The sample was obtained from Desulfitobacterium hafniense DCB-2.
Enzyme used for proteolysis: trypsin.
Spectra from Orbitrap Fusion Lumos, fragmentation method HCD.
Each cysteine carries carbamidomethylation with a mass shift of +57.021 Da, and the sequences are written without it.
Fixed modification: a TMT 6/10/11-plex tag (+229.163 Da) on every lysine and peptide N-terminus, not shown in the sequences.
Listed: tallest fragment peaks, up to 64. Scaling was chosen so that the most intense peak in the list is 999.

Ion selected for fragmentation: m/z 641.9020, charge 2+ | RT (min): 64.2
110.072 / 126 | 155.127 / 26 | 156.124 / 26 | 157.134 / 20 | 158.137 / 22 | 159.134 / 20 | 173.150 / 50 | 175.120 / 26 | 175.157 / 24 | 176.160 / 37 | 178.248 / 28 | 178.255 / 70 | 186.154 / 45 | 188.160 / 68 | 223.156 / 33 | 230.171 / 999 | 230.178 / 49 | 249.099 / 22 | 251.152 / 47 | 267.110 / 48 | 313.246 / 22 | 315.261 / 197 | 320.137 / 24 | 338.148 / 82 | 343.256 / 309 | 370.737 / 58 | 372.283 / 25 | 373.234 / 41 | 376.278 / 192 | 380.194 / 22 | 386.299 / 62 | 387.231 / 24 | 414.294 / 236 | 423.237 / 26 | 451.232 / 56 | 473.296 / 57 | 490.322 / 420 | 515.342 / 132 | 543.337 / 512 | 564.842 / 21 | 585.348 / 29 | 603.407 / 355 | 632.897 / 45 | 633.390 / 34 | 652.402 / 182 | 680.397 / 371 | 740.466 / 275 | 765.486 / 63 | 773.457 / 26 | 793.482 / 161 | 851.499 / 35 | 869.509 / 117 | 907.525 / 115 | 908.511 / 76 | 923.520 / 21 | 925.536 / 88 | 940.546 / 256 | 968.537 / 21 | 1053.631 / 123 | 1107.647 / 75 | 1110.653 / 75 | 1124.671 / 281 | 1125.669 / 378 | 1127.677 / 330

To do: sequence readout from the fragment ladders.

From precursor m/z 641.9020 and charge 2+, the neutral mass comes to 1281.789 Da.

Reading the y ions from the C-terminus, with water plus a proton (19.018) as the start:
y1 376.278: +357.260 = K(+229.16)
y2 490.322: +114.044 = N
y3 603.407: +113.085 = L/I
y4 740.466: +137.059 = H
y5 869.509: +129.043 = E
y6 940.546: +71.037 = A
Beyond the last y ion, up to the whole peptide (MH+): 342.25 = L/I with the terminal +229.16

b ions: N-terminus first, starting mass one proton (1.007):
b1 343.256: +342.249 = L/I with the terminal +229.16
b2 414.294: +71.038 = A
b3 543.337: +129.043 = E
b4 680.397: +137.060 = H
b5 793.482: +113.085 = L/I
b6 907.525: +114.043 = N
Last b ion to MH+ minus water: 357.26 = K(+229.16)

The match is LAEHLNK (calculated mass 1281.781 Da). Note that the steps do not separate L from I.

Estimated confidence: almost certain, 99%
Marked peaks:
ion	m/z
y(1)	376.278
y(2)	490.322
y(3)	603.407
y(4)	740.466
y(4)++	370.737
y(5)	869.509
y(6)	940.546
b(1)	343.256
b(2)	414.294
b(3)	543.337
b(4)	680.397
b(5)	793.482
b(6)	907.525
y(2)-NH3	473.296
y(5)-H2O	851.499
y(6)-NH3	923.520
a(1)	315.261
a(2)	386.299
a(3)	515.342
a(4)	652.402
a(5)	765.486
precursor-H2O++	632.897
precursor-NH3++	633.390
int. HL-CO	223.156
int. EH-H2O	249.099
int. HL	251.152
int. EH	267.110
int. AEH-H2O	320.137
int. AEH	338.148
int. EHL	380.194
int. AEHL	451.232
imm(H)	110.072
intact tag	230.171